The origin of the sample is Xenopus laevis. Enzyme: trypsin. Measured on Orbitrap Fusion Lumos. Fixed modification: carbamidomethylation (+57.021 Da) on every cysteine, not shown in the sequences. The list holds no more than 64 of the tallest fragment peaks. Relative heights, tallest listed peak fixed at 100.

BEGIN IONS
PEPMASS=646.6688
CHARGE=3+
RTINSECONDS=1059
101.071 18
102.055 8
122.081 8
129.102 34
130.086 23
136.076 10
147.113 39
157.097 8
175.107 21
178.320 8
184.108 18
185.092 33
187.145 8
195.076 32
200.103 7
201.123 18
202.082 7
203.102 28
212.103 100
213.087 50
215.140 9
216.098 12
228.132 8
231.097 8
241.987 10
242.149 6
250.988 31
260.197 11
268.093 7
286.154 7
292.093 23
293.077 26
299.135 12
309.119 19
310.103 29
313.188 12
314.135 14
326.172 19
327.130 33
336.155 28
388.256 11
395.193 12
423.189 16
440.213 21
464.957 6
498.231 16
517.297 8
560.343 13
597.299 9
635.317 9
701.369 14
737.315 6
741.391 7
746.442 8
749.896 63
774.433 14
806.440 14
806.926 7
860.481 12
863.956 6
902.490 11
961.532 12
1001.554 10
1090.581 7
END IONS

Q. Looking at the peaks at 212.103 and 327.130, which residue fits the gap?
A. Difference 115.027, in line with aspartate (D) (residue mass 115.027).

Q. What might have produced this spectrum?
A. NPDLPNSAQVQKEEQLK
Probability correct: 0.99

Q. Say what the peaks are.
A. 147.113: y1; 260.197: y2; 388.256: y3; 517.297: y4; 774.433: y6; 902.490: y7; 1001.554: y8; 701.369: y12++; 749.896: y13++; 806.440: y14++; 863.956: y15++; 212.103: b2; 327.130: b3; 440.213: b4; 129.102: y1-H2O; 130.086: y1-NH3; 741.391: y13-NH3++; 195.076: b2-NH3; 309.119: b3-H2O; 310.103: b3-NH3; 423.189: b4-NH3; 184.108: a2; 299.135: a3; 185.092: PD-CO internal; 200.103: AQ internal; 202.082: NS internal; 213.087: PD internal; 228.132: QV internal; 242.149: QL internal; 326.172: PDL internal; 498.231: PNSAQ internal; 597.299: PNSAQV internal; 101.071: Q immonium; 102.055: E immonium

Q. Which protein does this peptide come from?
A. ISWI protein (smarca5.S, Q6DFM0), residues 796 to 812; it is shared, with other genes numbering 2.

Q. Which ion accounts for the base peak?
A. m/z 212.103, ion b2, the first 2 residues (NP), charge 1+.

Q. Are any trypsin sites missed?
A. It contains 1, located after K12.